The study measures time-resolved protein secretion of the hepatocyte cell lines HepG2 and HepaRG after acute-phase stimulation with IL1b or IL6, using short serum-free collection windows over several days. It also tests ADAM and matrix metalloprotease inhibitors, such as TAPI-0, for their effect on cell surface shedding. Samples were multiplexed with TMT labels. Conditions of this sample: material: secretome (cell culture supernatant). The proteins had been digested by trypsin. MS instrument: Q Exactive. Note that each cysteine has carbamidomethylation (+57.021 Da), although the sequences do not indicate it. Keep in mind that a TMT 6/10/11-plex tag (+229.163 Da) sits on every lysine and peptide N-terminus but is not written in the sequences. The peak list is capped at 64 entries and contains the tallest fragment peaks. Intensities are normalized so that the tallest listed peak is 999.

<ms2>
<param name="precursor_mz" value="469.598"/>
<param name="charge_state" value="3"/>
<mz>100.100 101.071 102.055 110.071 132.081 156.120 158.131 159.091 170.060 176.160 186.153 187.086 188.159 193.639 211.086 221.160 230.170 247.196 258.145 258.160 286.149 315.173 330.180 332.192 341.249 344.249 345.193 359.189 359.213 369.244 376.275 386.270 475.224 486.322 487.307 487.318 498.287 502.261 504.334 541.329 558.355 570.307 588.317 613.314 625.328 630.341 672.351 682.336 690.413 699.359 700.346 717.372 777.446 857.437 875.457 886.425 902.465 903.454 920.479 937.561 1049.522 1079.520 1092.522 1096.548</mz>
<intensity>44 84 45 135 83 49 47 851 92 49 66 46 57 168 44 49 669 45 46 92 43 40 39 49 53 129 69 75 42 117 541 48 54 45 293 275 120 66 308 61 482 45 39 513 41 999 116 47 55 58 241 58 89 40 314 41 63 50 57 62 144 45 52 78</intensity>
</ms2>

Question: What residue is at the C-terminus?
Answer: The residue is lysine (K).

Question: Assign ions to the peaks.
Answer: 376.275 -> y1 +K; 504.334 -> y2 +Q; 690.413 -> y3 +W; 777.446 -> y4 +S; 386.270 -> b1 +R; 193.639 -> b1(2+); 258.160 -> b2(2+) +E; 630.341 -> b3 +D; 717.372 -> b4 +S; 359.189 -> b4(2+); 903.454 -> b5 +W; 486.322 -> y2-18; 487.307 -> y2-17; 502.261 -> y6-18(2+); 498.287 -> b2-17; 613.314 -> b3-17; 699.359 -> b4-18; 700.346 -> b4-17; 886.425 -> b5-17; 487.318 -> a2; 875.457 -> a5; 101.071 -> Q immonium; 102.055 -> E immonium; 159.091 -> W immonium; 230.170 -> cleaved tag

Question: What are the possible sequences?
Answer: REDSWQK
ID confidence: high, 99%

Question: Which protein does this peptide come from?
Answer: Ceramide transfer protein (CERT1, Q9Y5P4), residues 269 to 275.